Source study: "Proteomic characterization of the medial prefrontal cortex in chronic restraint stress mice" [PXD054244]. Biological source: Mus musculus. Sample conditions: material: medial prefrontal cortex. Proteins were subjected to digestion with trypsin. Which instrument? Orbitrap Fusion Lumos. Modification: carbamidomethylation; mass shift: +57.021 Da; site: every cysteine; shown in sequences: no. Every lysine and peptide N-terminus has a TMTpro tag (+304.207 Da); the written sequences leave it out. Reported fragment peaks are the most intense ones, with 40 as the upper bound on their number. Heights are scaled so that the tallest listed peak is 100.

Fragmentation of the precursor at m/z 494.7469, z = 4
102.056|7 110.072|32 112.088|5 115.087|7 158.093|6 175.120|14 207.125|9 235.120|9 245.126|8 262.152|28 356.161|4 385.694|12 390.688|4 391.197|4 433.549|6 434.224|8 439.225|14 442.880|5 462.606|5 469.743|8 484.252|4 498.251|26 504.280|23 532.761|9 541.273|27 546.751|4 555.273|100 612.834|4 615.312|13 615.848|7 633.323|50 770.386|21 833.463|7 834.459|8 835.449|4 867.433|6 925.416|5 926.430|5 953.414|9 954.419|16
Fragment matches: y1 +R at 175.120, y2 +S at 262.152, y3 +E at 391.197, y4 +L at 504.280, y5 +E at 633.323, y6 +H at 770.386, y6++ at 385.694, y7 +P at 867.433, y7++ at 434.224, b5++ at 469.743, b6++ +G at 498.251, b7++ +N at 555.273, y1-NH3 at 158.093, y2-NH3 at 245.126, y5-H2O at 615.312, int PH-CO at 207.125, int PH at 235.120, immonium E at 102.056, immonium H at 110.072, immonium R-NH3 at 112.088
Possible identities:
* RCTSEGNPHELESR	99%
Modified residues: only the fixed ones
Elemental formula: C73[13C]7H131N25[15N]2O29S
Monoisotopic mass: 1974.9502 Da
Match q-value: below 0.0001
Source protein: Striatin-4 (Strn4, P58404)
Location: 336-349
Taxon: Mus musculus
Measured neutral mass: 1974.958 Da